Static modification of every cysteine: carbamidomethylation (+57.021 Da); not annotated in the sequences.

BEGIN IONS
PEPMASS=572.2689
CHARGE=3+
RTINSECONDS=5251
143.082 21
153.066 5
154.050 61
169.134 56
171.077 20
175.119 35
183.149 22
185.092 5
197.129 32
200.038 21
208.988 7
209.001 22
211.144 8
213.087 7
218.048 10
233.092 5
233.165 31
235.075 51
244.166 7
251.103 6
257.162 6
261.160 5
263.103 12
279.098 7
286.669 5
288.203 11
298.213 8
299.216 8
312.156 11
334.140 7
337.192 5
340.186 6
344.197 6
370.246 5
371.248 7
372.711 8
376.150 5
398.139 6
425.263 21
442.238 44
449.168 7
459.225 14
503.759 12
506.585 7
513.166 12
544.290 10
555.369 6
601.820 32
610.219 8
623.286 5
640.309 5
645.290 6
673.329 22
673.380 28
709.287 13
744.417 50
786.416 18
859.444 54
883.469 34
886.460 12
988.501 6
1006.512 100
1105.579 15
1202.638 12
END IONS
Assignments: y1 = 175.119; y2 = 288.203; y3 = 425.263; y4++ = 286.669; y5 = 673.380; y5++ = 337.192; y6 = 744.417; y6++ = 372.711; y7 = 859.444; y8 = 1006.512; y8++ = 503.759; y9 = 1105.579; y10 = 1202.638; y10++ = 601.820; b2 = 235.075; b3 = 398.139; b4 = 513.166; b5 = 610.219; b6 = 709.287; y8-H2O = 988.501; y9-H2O++ = 544.290; b2-CH4SO = 171.077; b3-CH4SO = 334.140; b4-CH4SO = 449.168; b6-CH4SO = 645.290; int. PV-CO = 169.134; int. DP-CO = 185.092; int. PV = 197.129; int. DP = 213.087; int. YD-CO = 251.103; int. FD = 263.103; int. YD = 279.098; int. DPV = 312.156; int. PVF = 344.197; int. YDP = 376.150; int. DPVF = 459.225
Peptide: SM[+15.9949]YDPVFDATFHLR
Probability correct: 99%
Competing matches: -
Formula: C78H111N19O23S
Monoisotopic mass: 1713.7821 Da
Mass error: +1.6 ppm
Share of listed intensity explained: 62%
Backbone bonds with an ion: 12 of 13
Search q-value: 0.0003
Source protein: Autotaxin (Enpp2, Q9R1E6)
Residues: 231-244
Measured neutral mass: 1713.785 Da

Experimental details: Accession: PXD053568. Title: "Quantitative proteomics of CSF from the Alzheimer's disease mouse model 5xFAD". Organism of origin: Mus musculus. Enzymatic digestion was performed using trypsin. Fragmentation by HCD; spectra measured on Q Exactive HF.